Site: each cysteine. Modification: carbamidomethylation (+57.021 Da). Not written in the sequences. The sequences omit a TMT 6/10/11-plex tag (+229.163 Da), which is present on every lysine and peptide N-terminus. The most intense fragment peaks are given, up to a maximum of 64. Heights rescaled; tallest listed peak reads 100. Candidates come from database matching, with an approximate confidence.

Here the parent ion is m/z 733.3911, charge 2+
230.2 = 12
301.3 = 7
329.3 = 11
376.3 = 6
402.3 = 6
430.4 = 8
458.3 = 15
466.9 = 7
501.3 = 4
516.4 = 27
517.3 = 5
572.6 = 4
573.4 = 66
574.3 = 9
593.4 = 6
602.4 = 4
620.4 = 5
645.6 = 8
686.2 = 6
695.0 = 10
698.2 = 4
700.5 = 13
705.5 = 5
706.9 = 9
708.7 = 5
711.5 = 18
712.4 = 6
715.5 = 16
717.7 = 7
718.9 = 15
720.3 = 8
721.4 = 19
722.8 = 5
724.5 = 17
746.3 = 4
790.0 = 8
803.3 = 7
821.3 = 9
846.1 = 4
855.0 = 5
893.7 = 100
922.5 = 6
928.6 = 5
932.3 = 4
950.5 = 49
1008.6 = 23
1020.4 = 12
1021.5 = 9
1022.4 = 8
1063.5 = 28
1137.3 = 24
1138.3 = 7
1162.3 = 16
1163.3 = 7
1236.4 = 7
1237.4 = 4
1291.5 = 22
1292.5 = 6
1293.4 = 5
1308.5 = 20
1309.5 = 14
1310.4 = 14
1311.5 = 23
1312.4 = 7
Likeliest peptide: VEDFTELVER (99%)
Modified residues: only the fixed ones
Calculated monoisotopic mass: 1464.7663 Da
Intensity explained: 46%
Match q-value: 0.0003
Species: Homo sapiens
Neutral mass: 1464.768 Da
Fragment ions: y4 516.4, y6 746.3, y7 893.7, y8 1008.6, b1 329.3, b2 458.3, b3 573.4, b4 720.3, b6 950.5, b7 1063.5, a1 301.3, a2 430.4, a6 922.5, parent-H2O++ 724.5, y4 13C 517.3, b3 13C 574.3

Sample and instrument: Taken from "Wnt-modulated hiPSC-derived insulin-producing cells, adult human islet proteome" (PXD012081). Sample organism: Homo sapiens. Sample details: run type: fraction series; material: hiPSC-derived pancreatic endocrine cells and adult pancreatic islets (mixed in TMT pool); extract: basic pH reversed-phase peptide fraction. Proteolysis was carried out with trypsin. Setup: Orbitrap Fusion, CID. Fragments were measured at unit resolution, so match them within 0.5 m/z.